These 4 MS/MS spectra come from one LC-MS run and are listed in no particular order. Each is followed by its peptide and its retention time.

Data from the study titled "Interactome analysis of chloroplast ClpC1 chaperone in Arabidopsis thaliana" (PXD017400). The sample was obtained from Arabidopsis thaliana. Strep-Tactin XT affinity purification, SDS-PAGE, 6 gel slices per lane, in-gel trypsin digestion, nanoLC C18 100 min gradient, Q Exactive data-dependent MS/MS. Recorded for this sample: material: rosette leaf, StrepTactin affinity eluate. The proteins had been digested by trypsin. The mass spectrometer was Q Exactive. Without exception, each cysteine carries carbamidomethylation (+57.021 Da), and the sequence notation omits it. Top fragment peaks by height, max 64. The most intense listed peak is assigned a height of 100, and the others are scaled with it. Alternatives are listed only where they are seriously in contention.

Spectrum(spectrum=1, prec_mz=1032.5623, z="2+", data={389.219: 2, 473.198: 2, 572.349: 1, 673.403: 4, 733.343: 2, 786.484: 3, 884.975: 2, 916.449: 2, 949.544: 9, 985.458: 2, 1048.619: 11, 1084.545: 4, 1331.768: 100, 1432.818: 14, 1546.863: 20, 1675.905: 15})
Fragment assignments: 389.219 [b3]; 473.198 [int QENT]; 572.349 [y5]; 673.403 [y6]; 786.484 [y7]; 949.544 [y8]; 1048.619 [y9]; 1331.768 [y12]; 1432.818 [y13]; 1546.863 [y14]; 1675.905 [y15]
Best hit: LFQENTPSVVYITNLAVR (confidence 0.99)
RT: 41.0 min

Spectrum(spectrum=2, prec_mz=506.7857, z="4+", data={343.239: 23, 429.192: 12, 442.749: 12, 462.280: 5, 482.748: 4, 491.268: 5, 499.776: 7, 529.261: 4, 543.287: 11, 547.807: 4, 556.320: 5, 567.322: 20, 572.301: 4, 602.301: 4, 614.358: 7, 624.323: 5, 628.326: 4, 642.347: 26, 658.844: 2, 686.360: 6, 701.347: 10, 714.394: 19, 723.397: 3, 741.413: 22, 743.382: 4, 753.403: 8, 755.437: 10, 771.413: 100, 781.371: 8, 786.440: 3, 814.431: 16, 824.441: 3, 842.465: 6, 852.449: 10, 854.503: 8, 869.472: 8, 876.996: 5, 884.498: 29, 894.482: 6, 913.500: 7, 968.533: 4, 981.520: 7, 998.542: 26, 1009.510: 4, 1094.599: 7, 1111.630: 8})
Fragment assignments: 343.239 [y3]; 429.192 [int GFSH]; 442.749 [y8++]; 462.280 [y4-H2O]; 491.268 [y9-NH3++]; 499.776 [y9++]; 547.807 [y10-NH3++]; 556.320 [y10++]; 567.322 [y5]; 572.301 [b6]; 701.347 [b7]; 714.394 [y6]; 753.403 [y7-H2O]; 771.413 [y7]; 786.440 [a8]; 814.431 [b8]; 876.996 [y16++]; 884.498 [y8]; 913.500 [b9]; 968.533 [y18-NH3++]; 981.520 [y9-NH3]; 998.542 [y9]; 1094.599 [y10-NH3]; 1111.630 [y10]
Best hit: ATVDGKELVLNLGFSHPVK (confidence 0.99)
RT: 32.7 min

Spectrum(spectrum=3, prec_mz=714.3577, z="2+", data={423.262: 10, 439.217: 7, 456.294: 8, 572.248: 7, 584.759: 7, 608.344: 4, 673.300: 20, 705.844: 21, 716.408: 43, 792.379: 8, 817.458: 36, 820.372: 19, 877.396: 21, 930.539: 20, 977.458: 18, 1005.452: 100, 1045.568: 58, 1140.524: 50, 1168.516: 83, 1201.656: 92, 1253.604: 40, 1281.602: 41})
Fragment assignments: 423.262 [y3]; 572.248 [b4]; 584.759 [b9++]; 608.344 [y5]; 673.300 [b5]; 705.844 [prec-NH3++]; 792.379 [a6]; 820.372 [b6]; 877.396 [b7]; 977.458 [a8]; 1005.452 [b8]; 1140.524 [a9]; 1168.516 [b9]; 1253.604 [y10-H2O]; 1281.602 [b10]
Best hit: RDWNTFGQYLK (confidence 0.99)
Probable second peptide in the scan: VQGVDITPYPIAR/2 at m/z 714.90, with 456.294 [y4]; 716.408 [y6]; 817.458 [y7]; 930.539 [y8]; 1045.568 [y9]; 1201.656 [y11]
RT: 31.7 min

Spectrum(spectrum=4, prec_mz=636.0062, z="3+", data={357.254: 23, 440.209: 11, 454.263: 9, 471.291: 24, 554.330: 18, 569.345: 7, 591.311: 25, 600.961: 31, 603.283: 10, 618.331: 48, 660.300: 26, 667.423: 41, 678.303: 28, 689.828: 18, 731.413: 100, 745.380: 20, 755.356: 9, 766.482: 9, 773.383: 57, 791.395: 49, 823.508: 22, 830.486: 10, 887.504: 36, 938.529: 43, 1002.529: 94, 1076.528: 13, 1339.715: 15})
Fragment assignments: 357.254 [y3]; 440.209 [b4-H2O]; 454.263 [y4-NH3]; 471.291 [y4]; 554.330 [y5-CH4SO]; 603.283 [b5-H2O]; 618.331 [y5]; 660.300 [b6-H2O]; 678.303 [b6]; 731.413 [y6]; 766.482 [y7-CH4SO]; 773.383 [b7-H2O]; 791.395 [b7]; 823.508 [y8-CH4SO]; 830.486 [y7]; 887.504 [y8]; 938.529 [y9-CH4SO]; 1002.529 [y9]; 1076.528 [b10]
Best hit: EAKEYGLIDGVIM(+15.99)NPLK (confidence 0.99)
RT: 35.4 min